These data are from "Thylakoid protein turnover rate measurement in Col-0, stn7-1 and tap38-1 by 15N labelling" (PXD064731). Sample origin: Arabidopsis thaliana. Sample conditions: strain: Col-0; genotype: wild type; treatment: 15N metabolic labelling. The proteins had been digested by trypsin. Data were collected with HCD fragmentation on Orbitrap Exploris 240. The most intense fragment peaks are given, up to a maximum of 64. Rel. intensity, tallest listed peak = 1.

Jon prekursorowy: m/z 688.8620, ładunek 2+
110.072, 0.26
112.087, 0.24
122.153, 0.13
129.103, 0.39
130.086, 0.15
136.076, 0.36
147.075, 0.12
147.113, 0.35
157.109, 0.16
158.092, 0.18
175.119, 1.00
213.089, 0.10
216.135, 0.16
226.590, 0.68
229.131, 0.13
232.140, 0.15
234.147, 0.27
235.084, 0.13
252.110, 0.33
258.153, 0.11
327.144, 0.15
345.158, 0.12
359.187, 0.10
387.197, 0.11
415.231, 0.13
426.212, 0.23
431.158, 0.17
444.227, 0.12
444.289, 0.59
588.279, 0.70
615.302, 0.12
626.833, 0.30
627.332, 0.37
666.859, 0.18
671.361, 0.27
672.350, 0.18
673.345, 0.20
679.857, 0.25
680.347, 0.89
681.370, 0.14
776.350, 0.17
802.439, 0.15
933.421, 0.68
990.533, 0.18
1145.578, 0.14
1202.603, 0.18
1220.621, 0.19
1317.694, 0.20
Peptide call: RTEGVSSTDIVGR
How sure: 99%
Close rivals: n/a
Modifications: none; Monoisotopic mass: 1375.7056 Da; Error: +2.8 ppm; Source protein: Ethanolamine-phosphate cytidylyltransferase (PECT1, Q9ZVI9); Protein positions: 176-188; Stretches of unproven order: V5-D9, I10-V11
Labelled peaks: {"R-NH3 immonium": 112.087, "y1-H2O": 157.109, "y1-NH3": 158.092, "y1": 175.119, "y2": 232.140, "b2": 258.153, "b3": 387.197, "b4-H2O": 426.212, "b4": 444.227, "y4": 444.289, "p-H2O++": 679.857, "p-NH3++": 680.347, "b9": 933.421, "y10": 990.533, "b11": 1145.578, "b12": 1202.603, "y12": 1220.621}